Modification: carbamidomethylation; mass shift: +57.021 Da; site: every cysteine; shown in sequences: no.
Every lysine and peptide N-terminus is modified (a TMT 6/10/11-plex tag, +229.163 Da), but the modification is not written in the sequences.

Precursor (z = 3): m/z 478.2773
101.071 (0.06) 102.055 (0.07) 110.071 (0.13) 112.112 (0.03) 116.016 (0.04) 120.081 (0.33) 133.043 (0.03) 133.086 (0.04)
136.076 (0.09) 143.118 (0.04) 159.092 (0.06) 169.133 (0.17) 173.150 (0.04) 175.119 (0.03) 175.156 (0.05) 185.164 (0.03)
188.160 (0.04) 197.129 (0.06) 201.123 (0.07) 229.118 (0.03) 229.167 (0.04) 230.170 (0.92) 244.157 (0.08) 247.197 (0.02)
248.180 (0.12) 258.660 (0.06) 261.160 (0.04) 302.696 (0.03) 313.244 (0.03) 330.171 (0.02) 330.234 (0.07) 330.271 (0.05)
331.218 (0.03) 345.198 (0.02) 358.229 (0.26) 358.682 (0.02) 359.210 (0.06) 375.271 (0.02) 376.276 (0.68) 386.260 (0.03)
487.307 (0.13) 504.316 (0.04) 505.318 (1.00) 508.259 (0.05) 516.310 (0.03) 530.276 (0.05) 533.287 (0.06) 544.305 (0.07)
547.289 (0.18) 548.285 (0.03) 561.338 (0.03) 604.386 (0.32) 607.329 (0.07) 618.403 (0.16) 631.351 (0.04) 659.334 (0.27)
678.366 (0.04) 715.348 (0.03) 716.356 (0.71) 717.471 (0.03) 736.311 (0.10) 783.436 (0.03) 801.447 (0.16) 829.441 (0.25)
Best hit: QWDGLVEK 0.99
Molecular formula: C60[13C]8H107N13[15N]2O18 | Theoretical neutral mass: 1431.8128 Da | Matched intensity: 67% | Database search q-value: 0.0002 | Precursor neutral mass: 1431.810 Da | Order not fixed by the main ion series: none
Peak annotations:
101.071 (0.06)(immonium Q) 102.055 (0.07)(immonium E) 110.071 (0.13)(unknown) 112.112 (0.03)(unknown) 116.016 (0.04)(unknown) 120.081 (0.33)(unknown) 133.043 (0.03)(unknown) 133.086 (0.04)(unknown)
136.076 (0.09)(unknown) 143.118 (0.04)(unknown) 159.092 (0.06)(immonium W) 169.133 (0.17)(unknown) 173.150 (0.04)(unknown) 175.119 (0.03)(unknown) 175.156 (0.05)(unknown) 185.164 (0.03)(unknown)
188.160 (0.04)(unknown) 197.129 (0.06)(unknown) 201.123 (0.07)(VE-CO internal) 229.118 (0.03)(VE internal) 229.167 (0.04)(unknown) 230.170 (0.92)(intact tag) 244.157 (0.08)(y2-H2O++) 247.197 (0.02)(unknown)
248.180 (0.12)(unknown) 258.660 (0.06)(unknown) 261.160 (0.04)(unknown) 302.696 (0.03)(y3++) 313.244 (0.03)(unknown) 330.171 (0.02)(unknown) 330.234 (0.07)(a1) 330.271 (0.05)(unknown)
331.218 (0.03)(unknown) 345.198 (0.02)(unknown) 358.229 (0.26)(b1) 358.682 (0.02)(unknown) 359.210 (0.06)(unknown) 375.271 (0.02)(unknown) 376.276 (0.68)(y1) 386.260 (0.03)(unknown)
487.307 (0.13)(y2-H2O) 504.316 (0.04)(unknown) 505.318 (1.00)(y2) 508.259 (0.05)(unknown) 516.310 (0.03)(a2) 530.276 (0.05)(unknown) 533.287 (0.06)(unknown) 544.305 (0.07)(b2)
547.289 (0.18)(unknown) 548.285 (0.03)(unknown) 561.338 (0.03)(unknown) 604.386 (0.32)(y3) 607.329 (0.07)(unknown) 618.403 (0.16)(unknown) 631.351 (0.04)(unknown) 659.334 (0.27)(b3)
678.366 (0.04)(unknown) 715.348 (0.03)(unknown) 716.356 (0.71)(b4) 717.471 (0.03)(y4) 736.311 (0.10)(unknown) 783.436 (0.03)(unknown) 801.447 (0.16)(a5) 829.441 (0.25)(b5)

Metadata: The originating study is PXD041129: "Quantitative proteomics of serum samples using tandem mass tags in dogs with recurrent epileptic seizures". In terms of species, the sample is from Canis lupus. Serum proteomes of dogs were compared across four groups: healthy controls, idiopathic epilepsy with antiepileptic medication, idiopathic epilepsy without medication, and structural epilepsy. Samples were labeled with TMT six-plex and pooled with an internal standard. Sample details: material: serum. Cleavage enzyme: trypsin. Source instrument: Q Exactive.